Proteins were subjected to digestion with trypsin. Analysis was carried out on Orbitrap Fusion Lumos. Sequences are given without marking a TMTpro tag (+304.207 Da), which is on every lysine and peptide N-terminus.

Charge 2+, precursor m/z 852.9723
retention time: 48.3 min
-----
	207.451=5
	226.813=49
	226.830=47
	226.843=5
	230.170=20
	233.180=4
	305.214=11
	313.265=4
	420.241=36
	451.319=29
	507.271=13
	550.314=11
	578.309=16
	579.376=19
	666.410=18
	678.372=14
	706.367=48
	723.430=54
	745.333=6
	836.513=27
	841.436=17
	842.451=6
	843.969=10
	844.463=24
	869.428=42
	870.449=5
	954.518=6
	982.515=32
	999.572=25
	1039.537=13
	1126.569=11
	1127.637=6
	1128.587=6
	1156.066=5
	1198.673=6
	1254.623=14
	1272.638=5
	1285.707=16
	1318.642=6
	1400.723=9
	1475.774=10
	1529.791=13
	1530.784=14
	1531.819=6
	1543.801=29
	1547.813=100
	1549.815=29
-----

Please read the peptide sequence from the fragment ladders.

From precursor m/z 852.9723 and charge 2+, the neutral mass comes to 1703.930 Da.

y series, read from the C-terminus, starting from water plus a proton (19.018):
y1 451.319: +432.301 = K(+304.21)
y2 579.376: +128.057 = Q
y3 666.410: +87.034 = S
y4 723.430: +57.020 = G
y5 836.513: +113.083 = L/I
y6 999.572: +163.059 = Y
y7 1127.637: +128.065 = Q
y8 1198.673: +71.036 = A
y9 1285.707: +87.034 = S
MH+ exceeds the last y ion by 419.23, corresponding to D with the terminal +304.21

b ladder as read from the N-terminus, with a proton (1.007) as the base:
b1 420.241: +419.234 = D with the terminal +304.21
b2 507.271: +87.030 = S
b3 578.309: +71.038 = A
b4 706.367: +128.058 = Q
b5 869.428: +163.061 = Y
b6 982.515: +113.087 = L/I
b7 1039.537: +57.022 = G
b8 1126.569: +87.032 = S
b9 1254.623: +128.054 = Q
From the last b ion up to MH+ less water: 432.30 = K(+304.21)

The peptide that matches is DSAQYLGSQK, with a calculated mass of 1703.934 Da. The mass differences alone cannot distinguish L from I.

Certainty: 99%
Annotated peaks:
* 723.430 = y4+
* 706.367 = b4+
* 869.428 = b5+
* 420.241 = b1+
* 982.515 = b6+
* 451.319 = y1+
* 836.513 = y5+
* 999.572 = y6+
* 844.463 = precursor-NH3++
* 579.376 = y2+
* 666.410 = y3+
* 841.436 = a5+
* 578.309 = b3+
* 1285.707 = y9+
* 1254.623 = b9+
* 678.372 = a4+
* 507.271 = b2+
* 1039.537 = b7+
* 305.214 = intact tag
* 1126.569 = b8+
* 550.314 = a3+
* 843.969 = precursor-H2O++
* 954.518 = a6+
* 1198.673 = y8+
* 1127.637 = y7+